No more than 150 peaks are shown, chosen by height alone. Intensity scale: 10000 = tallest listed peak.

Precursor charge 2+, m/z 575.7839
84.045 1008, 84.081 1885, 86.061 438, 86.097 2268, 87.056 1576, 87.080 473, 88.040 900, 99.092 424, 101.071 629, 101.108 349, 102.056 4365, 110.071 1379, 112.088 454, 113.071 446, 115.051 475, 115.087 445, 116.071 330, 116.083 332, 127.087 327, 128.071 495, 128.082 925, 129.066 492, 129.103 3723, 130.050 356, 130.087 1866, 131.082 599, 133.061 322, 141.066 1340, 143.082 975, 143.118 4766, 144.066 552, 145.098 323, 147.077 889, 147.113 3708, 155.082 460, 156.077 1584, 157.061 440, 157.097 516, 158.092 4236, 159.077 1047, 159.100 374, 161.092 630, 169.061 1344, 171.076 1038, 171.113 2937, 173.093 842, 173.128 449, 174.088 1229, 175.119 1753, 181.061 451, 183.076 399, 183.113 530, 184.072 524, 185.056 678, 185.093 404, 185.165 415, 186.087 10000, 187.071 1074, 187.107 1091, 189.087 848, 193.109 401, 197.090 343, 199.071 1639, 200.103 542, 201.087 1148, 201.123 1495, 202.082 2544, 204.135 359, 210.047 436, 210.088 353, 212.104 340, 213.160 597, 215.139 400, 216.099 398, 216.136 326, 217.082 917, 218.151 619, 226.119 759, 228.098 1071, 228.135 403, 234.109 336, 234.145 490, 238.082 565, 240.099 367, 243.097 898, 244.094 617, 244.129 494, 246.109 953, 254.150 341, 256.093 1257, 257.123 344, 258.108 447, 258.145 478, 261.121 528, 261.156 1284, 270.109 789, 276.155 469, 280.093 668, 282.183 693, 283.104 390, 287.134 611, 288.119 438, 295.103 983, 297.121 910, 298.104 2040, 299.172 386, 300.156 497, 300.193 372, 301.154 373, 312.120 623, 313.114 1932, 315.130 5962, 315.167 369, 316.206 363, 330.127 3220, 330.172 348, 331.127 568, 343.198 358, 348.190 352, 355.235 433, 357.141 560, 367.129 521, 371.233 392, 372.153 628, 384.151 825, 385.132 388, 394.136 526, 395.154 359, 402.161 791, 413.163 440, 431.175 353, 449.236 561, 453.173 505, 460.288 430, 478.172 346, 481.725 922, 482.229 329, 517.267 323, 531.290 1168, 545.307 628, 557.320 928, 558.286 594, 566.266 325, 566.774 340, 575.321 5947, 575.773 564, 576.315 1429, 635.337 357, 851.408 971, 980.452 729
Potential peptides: {"GLESEK[Carboxymethyl]TSNK": "55%"}
Observed mass: 1149.553 Da
Matched peaks:
84.045  imm. E-H2O
84.081  imm. K-NH3
86.097  imm. L/I
87.056  imm. N
101.108  imm. K
102.056  imm. E
129.103  y1-H2O
130.087  y1-NH3
143.118  a2
147.113  y1
171.113  b2
244.129  y2-NH3
261.156  y2
300.156  b3
348.190  y3
449.236  y4
481.725  y8-H2O 2+
482.229  y8-H2O 2+ isotope
566.774  prec-H2O 2+
635.337  y5
851.408  y7
980.452  y8

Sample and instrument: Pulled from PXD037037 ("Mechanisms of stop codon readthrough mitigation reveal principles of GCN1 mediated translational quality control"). Species in the dataset: Caenorhabditis elegans and Homo sapiens. Enzyme: trypsin. The instrument was Q Exactive HF, and the fragmentation method was HCD.